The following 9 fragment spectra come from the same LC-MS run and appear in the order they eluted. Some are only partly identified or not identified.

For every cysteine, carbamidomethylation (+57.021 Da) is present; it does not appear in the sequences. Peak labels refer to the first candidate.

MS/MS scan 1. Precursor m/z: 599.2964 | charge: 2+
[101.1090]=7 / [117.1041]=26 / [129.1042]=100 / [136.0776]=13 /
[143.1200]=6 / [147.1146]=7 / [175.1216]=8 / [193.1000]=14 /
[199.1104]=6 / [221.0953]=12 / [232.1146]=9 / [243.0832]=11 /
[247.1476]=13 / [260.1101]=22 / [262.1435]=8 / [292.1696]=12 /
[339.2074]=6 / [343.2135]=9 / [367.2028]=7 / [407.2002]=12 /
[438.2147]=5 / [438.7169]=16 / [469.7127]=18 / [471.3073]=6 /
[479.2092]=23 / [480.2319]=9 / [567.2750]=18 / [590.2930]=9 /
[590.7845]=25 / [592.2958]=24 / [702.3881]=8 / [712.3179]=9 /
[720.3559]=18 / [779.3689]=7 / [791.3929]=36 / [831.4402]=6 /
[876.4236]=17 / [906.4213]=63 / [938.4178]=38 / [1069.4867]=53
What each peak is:
175.12  y1+
479.21  y4+
592.30  y5+
720.36  y6+
791.39  y7+
906.42  y8+
1069.49  y9+
292.17  b2+
407.20  b3+
101.11  a1+
590.29  precursor-H2O++
590.78  precursor-NH3++
136.08  immonium Y
Best match: KYDAQLSCGR (99%)
Matched intensity: 42%
Cleavages seen: 7 of 9
Organism: Brochothrix thermosphacta

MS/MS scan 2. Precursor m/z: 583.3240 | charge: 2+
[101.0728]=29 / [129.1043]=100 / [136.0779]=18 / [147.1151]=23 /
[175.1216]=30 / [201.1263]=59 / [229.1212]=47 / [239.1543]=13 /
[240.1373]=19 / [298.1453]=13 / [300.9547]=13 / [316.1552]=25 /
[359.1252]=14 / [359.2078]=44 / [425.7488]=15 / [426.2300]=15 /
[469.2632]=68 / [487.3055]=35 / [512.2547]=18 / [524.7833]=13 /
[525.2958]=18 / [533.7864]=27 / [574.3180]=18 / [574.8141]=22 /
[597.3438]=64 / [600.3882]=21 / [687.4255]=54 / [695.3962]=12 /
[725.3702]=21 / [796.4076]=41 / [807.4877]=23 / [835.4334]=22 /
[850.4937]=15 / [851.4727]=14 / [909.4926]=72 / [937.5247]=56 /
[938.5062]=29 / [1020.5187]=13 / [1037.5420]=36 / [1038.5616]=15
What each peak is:
175.12  y1+
359.21  y3+
487.31  y4+
600.39  y5+
687.43  y6+
850.49  y7+
425.75  y7++
937.52  y8+
469.26  y8++
533.79  y9++
229.12  b2+
316.16  b3+
524.78  y9-H2O++
298.15  b3-H2O+
201.13  a2+
574.32  precursor-H2O++
574.81  precursor-NH3++
136.08  immonium Y
Best match: VESYSIKPSR (99%)
Matched intensity: 48%
Cleavages seen: 8 of 9
Organism: Brochothrix thermosphacta

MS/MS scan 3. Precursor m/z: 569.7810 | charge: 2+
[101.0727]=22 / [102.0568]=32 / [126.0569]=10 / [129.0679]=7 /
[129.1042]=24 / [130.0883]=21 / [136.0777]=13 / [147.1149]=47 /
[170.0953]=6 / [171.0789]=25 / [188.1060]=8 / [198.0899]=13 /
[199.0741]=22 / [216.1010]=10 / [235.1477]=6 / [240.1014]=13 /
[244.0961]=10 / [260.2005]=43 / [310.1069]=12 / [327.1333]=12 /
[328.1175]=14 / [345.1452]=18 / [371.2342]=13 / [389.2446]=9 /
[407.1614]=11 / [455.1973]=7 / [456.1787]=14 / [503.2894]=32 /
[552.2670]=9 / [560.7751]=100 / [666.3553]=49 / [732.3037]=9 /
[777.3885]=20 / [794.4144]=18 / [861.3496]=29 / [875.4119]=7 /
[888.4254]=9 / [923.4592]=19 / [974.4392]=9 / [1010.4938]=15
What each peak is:
147.11  y1+
260.20  y2+
389.24  y3+
503.29  y4+
666.36  y5+
794.41  y6+
923.46  y7+
1010.49  y8+
216.10  b2+
345.15  b3+
129.10  y1-H2O+
130.09  y1-NH3+
371.23  y3-H2O+
777.39  y6-NH3+
198.09  b2-H2O+
199.07  b2-NH3+
327.13  b3-H2O+
328.12  b3-NH3+
455.20  b4-H2O+
456.18  b4-NH3+
732.30  b6-H2O+
861.35  b7-H2O+
974.44  b8-H2O+
101.07  a1+
188.11  a2+
560.78  precursor-H2O++
244.10  int NE
407.16  int YNE
102.06  immonium E
136.08  immonium Y
Best match: QSEQYNELK (99%)
Matched intensity: 86%
Cleavages seen: 8 of 8
Organism: Brochothrix thermosphacta

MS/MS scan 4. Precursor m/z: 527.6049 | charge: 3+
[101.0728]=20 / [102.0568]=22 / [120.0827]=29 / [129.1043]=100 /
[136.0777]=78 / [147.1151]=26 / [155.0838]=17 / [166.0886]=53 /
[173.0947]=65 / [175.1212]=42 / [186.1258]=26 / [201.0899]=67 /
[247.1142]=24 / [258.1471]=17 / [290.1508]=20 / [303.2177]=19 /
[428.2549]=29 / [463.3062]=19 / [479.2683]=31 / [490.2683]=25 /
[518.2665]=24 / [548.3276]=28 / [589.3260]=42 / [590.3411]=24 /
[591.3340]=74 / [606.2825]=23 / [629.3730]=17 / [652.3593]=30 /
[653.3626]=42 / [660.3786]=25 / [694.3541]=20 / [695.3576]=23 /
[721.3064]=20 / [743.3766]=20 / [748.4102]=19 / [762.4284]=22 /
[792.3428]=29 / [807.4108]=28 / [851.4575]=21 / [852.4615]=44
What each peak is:
147.12  y1+
606.28  y6+
721.31  y7+
792.34  y8+
258.15  b2+
129.10  y1-H2O+
102.06  a1+
136.08  immonium Y
Best match: EKGVYVLADSGEGEK (90%)
Matched intensity: 24%
Cleavages seen: 5 of 14
Organism: Brochothrix thermosphacta

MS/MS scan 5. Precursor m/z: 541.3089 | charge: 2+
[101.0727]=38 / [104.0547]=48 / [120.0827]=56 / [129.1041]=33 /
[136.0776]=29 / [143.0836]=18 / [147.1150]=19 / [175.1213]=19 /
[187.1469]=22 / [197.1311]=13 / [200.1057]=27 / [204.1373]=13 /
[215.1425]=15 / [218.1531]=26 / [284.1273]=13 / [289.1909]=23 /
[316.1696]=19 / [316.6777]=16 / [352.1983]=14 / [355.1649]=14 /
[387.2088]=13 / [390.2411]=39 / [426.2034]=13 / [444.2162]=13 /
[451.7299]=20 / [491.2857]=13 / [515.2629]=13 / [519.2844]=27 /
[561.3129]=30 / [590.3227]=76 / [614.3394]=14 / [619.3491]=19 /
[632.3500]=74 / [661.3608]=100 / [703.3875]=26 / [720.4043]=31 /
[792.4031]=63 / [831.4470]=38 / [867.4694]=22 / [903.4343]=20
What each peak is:
147.12  y1+
204.14  y2+
619.35  y7+
720.40  y8+
867.47  y9+
215.14  b2+
129.10  y1-H2O+
197.13  b2-H2O+
187.15  a2+
120.08  immonium F
Best match: LTFTGSTAVGK (90%)
Matched intensity: 21%
Cleavages seen: 5 of 10

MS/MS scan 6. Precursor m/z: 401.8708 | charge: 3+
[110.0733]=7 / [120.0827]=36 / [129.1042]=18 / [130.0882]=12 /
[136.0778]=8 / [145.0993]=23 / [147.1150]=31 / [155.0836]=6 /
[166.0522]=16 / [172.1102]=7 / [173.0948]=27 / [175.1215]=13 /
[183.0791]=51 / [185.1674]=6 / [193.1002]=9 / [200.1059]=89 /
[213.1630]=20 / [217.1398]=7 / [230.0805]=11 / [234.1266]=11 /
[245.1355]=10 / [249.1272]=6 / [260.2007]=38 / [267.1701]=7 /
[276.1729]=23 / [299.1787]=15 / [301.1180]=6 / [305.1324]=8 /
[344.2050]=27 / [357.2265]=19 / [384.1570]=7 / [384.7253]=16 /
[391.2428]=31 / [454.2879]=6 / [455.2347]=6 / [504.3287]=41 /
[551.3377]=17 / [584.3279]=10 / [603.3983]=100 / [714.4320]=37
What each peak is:
147.12  y1+
551.34  y5+
276.17  y5++
130.09  y1-NH3+
234.13  a2+
110.07  immonium H
120.08  immonium F
Best match: NFFEDPGLHK (50%)

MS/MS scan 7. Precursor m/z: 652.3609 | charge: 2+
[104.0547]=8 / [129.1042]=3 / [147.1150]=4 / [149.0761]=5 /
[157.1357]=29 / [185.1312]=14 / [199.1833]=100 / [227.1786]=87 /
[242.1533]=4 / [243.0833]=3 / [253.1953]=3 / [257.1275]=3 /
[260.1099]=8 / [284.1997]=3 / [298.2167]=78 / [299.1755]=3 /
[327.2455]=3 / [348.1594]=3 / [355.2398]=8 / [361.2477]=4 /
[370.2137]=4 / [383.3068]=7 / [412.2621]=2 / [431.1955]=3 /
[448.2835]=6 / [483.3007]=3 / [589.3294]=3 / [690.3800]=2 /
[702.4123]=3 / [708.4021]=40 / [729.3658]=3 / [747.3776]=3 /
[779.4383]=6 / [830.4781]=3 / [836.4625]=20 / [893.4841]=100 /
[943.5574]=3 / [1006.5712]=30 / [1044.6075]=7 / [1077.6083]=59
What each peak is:
147.12  y1+
589.33  y5+
702.41  y6+
830.48  y7+
943.56  y8+
1044.61  y9+
260.11  b2+
129.10  y1-H2O+
243.08  b2-NH3+
104.05  immonium M
Best match: MQTLQLIEEAK (90%)
Matched intensity: 7%
Cleavages seen: 6 of 10
Organism: Brochothrix thermosphacta
Probably mixed in: LIAIGGAPYSTLK/2 at m/z 652.39, with b2+ 227.18, b3+ 298.22, y3+ 361.25, y4+ 448.28, y6+ 708.40, y7+ 779.44, y8+ 836.46, y9+ 893.48, y10+ 1006.57, y11+ 1077.61

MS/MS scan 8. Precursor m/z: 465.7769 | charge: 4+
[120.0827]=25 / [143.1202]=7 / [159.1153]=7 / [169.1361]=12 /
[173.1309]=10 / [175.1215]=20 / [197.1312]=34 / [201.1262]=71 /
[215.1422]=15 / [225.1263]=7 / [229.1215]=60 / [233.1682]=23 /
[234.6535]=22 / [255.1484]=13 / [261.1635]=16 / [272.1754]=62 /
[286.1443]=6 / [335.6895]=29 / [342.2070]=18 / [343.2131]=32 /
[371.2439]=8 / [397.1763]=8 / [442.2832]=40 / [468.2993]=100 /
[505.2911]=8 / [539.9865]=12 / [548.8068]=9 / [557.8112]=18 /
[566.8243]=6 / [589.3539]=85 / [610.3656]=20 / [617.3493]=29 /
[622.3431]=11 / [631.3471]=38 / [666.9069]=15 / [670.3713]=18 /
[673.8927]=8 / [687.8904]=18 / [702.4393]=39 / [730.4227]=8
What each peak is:
175.12  y1+
272.18  y2+
371.24  y3+
468.30  y4+
234.65  y4++
610.37  y10++
666.91  y11++
539.99  y14+++
255.15  y2-NH3+
225.13  b2-H2O+
397.18  b4-H2O+
557.81  b10-H2O++
631.35  b11-H2O++
687.89  b12-H2O++
215.14  a2+
169.14  int PV-CO
197.13  int PV
201.13  int DI-CO
229.12  int DI
233.17  int FI-CO
261.16  int FI
286.14  int LGD
342.21  int DIL
120.08  immonium F
Best match: ELGDILHRPTFIPVPR (90%)
Matched intensity: 65%
Cleavages seen: 7 of 15

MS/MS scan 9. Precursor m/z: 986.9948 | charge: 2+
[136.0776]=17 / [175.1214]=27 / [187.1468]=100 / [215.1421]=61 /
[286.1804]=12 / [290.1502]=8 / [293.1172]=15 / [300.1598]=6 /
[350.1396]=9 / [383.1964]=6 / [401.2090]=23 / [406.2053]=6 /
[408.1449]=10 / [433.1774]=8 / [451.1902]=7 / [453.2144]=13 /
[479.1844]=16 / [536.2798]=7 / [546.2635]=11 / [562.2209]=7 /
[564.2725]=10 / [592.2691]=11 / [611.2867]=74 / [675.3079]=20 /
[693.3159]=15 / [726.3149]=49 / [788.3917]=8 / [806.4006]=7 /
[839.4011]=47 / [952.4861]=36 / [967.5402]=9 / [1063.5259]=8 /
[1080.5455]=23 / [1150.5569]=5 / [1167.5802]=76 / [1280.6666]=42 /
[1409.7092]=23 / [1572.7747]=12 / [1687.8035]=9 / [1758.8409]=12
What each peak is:
175.12  y1+
290.15  y2+
453.21  y3+
611.29  y5+
726.31  y6+
839.40  y7+
952.49  y8+
1080.55  y9+
1167.58  y10+
1280.67  y11+
1409.71  y12+
1572.77  y13+
1687.80  y14+
1758.84  y15+
215.14  b2+
286.18  b3+
401.21  b4+
564.27  b5+
693.32  b6+
806.40  b7+
1063.53  y9-NH3+
1150.56  y10-NH3+
383.20  b4-H2O+
546.26  b5-H2O+
675.31  b6-H2O+
788.39  b7-H2O+
187.15  a2+
536.28  a5+
293.12  int YE
300.16  int IAD
350.14  int ADY
406.21  int YEL
408.14  int DYE
479.18  int ADYE
136.08  immonium Y
Best match: TIADYELSQLLDGTYDR (99%)
Matched intensity: 95%
Cleavages seen: 14 of 16
Organism: Brochothrix thermosphacta

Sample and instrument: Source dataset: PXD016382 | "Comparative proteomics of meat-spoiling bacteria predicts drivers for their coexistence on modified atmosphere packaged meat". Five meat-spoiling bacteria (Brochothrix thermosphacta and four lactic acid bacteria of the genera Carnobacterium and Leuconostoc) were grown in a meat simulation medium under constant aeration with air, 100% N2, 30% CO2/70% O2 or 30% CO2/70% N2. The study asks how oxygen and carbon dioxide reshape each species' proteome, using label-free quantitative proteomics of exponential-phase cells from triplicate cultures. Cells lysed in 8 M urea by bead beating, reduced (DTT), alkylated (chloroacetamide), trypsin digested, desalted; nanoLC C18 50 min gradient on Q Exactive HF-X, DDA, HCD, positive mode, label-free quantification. Recorded for this sample: material: bacterial cells; medium: meat simulation medium; time: exponential growth phase. Digest: trypsin. Fragment spectra were generated by HCD and measured on Q Exactive HF-X.